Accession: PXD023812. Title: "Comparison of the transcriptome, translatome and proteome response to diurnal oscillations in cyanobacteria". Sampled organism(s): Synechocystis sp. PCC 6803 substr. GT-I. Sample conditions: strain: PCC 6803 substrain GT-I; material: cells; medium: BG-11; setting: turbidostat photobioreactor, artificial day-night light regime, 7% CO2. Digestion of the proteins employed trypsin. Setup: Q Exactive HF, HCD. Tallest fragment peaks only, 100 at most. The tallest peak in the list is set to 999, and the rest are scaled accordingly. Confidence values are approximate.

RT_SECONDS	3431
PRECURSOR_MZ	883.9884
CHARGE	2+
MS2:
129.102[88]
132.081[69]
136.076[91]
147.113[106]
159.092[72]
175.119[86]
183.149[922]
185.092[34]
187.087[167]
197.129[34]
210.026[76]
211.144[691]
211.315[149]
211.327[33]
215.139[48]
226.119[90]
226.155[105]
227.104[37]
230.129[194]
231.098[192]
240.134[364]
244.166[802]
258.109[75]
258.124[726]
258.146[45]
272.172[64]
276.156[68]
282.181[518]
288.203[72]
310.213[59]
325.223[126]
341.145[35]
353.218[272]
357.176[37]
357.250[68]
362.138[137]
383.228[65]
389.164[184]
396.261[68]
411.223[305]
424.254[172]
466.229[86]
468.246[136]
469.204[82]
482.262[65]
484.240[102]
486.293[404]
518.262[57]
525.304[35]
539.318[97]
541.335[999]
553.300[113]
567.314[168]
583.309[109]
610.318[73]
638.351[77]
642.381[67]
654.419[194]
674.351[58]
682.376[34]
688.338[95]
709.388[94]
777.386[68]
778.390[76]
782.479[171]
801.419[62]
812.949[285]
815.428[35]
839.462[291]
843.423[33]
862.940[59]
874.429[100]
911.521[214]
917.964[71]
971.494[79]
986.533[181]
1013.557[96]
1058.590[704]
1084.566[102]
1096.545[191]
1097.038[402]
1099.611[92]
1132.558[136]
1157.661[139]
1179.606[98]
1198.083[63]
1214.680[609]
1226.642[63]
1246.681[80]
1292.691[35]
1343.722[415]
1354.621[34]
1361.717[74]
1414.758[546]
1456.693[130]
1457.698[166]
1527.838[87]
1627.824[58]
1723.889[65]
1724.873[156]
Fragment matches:
| m/z | ion |
|---|---|
| 147.113 | y1 |
| 244.166 | y2 |
| 357.250 | y3 |
| 541.335 | y5 |
| 654.419 | y6 |
| 782.479 | y7 |
| 911.521 | y8 |
| 1058.590 | y9 |
| 1157.661 | y10 |
| 1214.680 | y11 |
| 1343.722 | y12 |
| 1414.758 | y13 |
| 1527.838 | y14 |
| 812.949 | y15++ |
| 240.134 | b3 |
| 353.218 | b4 |
| 424.254 | b5 |
| 553.300 | b6 |
| 610.318 | b7 |
| 709.388 | b8 |
| 1226.642 | b12 |
| 129.102 | y1-H2O |
| 226.155 | y2-H2O |
| 839.462 | y16-H2O++ |
| 325.223 | a4 |
| 396.261 | a5 |
| 525.304 | a6 |
| 183.149 | int PI-CO |
| 185.092 | int PS |
| 211.144 | int PI |
| 258.109 | int EQ |
| 282.181 | int API |
| 357.176 | int AEGV |
| 411.223 | int PIAE |
| 468.246 | int EQLP |
| 518.262 | int FEQL |
| 567.314 | int PIAEGV |
Top hit: AAPIAEGVFEQLPSLPK [almost certain]
Elemental formula: C82H131N19O24; Monoisotopic mass: 1765.9614 Da; Precursor error: +0.5 ppm; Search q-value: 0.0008; Source protein: mannose-1-phosphate guanylyltransferase (rfbM, P74172); Residues: 77-93; Precursor neutral mass: 1765.962 Da